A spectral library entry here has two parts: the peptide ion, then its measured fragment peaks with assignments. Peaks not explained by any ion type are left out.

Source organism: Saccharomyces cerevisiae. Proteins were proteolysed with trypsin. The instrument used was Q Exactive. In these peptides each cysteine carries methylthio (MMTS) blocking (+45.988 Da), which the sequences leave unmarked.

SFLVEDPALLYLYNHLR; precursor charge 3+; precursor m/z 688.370
```
(175.118 93) "y1"
(207.112 1000) "a2"
(235.107 505) "b2"
(282.180 185) "internal PAL"
(344.143 38) "internal VED"
(348.191 223) "b3"
(395.266 30) "internal PALL"
(397.207 36) "internal DPAL"
(413.164 43) "internal EDPA"
(425.258 31) "y3"
(539.300 92) "y4"
(558.324 36) "internal PALLY"
(702.368 275) "y5"
(815.449 283) "y6"
(978.513 586) "y7"
(1091.598 449) "y8"
(1204.687 148) "y9"
(1275.708 71) "y10"
(1372.770 187) "y11"
```
Conf.: 0.99